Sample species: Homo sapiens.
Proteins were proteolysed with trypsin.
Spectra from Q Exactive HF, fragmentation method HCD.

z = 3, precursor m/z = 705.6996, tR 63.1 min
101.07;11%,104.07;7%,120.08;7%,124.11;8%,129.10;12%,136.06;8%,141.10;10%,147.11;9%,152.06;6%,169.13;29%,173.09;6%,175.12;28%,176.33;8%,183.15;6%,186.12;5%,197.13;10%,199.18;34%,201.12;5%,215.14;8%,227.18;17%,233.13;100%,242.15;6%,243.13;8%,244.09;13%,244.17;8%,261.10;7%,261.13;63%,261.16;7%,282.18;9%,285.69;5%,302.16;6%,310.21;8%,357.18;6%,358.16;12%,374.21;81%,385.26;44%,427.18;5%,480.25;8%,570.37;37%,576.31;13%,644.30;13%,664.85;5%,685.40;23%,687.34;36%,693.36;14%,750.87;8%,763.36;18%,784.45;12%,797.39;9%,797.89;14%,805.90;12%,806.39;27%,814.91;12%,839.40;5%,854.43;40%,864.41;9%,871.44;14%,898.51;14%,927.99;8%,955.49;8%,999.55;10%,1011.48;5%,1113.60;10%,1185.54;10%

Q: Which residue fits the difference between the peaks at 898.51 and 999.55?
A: Observed 101.04, residue mass 101.05, matched to threonine (T).

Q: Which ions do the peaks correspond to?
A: imm Q = 101.07 | y1 = 175.12 | b2-CH4SO = 197.13 | int. IL-CO = 199.18 | int. IL = 227.18 | a2 = 233.13 | int. IQ = 242.15 | int. QD = 244.09 | b2 = 261.13 | y4++ = 285.69 | b3-CH4SO = 310.21 | int. IQD = 357.18 | b3 = 374.21 | y3 = 385.26 | y4 = 570.37 | y11++ = 664.85 | y5 = 685.40 | y12++ = 693.36 | y13++ = 750.87 | y6 = 784.45 | y14-H2O++ = 805.90 | y14-NH3++ = 806.39 | y14++ = 814.91 | y15++ = 871.44 | y7 = 898.51 | y16++ = 927.99 | y8 = 999.55 | y9 = 1113.60

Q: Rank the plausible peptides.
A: M(ox)ILIQDGSQNTNVDK(cam)PLR
Confidence: 85%

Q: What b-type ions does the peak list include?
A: b2 and b3.

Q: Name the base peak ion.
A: The ion observed at m/z 233.13 is a2. It represents the first 2 residues (MI), charge 1+, minus CO.

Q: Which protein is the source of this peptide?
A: Far upstream element-binding protein 2 (KHSRP, Q92945), residues 267 to 284.